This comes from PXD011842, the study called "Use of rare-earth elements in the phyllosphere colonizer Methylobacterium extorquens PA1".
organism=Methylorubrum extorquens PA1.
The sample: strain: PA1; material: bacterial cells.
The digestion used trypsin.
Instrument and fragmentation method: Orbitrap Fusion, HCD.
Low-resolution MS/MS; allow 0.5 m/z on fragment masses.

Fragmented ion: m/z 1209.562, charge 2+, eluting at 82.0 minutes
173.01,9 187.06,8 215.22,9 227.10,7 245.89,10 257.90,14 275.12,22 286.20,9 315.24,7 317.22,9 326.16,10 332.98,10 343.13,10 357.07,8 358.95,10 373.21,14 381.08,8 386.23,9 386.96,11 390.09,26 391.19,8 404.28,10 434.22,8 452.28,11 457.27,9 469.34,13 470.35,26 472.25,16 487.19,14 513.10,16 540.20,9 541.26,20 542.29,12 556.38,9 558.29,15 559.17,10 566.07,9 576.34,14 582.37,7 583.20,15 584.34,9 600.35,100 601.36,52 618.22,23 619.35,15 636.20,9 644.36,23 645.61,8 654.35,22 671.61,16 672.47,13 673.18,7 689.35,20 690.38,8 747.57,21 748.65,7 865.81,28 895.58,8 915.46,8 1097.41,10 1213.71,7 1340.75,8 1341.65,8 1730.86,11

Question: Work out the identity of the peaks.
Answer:
mz,ion
275.12,y2 +QK
390.09,y3 +D
600.35,y5 +PI
747.57,y6 +F
1340.75,y12
173.01,b2 +AT
286.20,b3 +I
373.21,b4 +S
487.19,b5 +N
618.22,b6 +M
689.35,b7 +A
915.46,b9 +PE
582.37,y5-H2O
583.20,y5-NH3
469.34,b5-H2O
470.35,b5-NH3
391.19,y3 M+1
601.36,y5 M+1
690.38,b7 M+1
748.65,y6 M+1
1341.65,y12 M+1

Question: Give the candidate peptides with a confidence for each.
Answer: ATISNMAPEYGATC[Carbamidomethyl]GFFPIDQK, very high, 99%

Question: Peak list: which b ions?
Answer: b2, b3, b4, b5, b6, b7 and b9.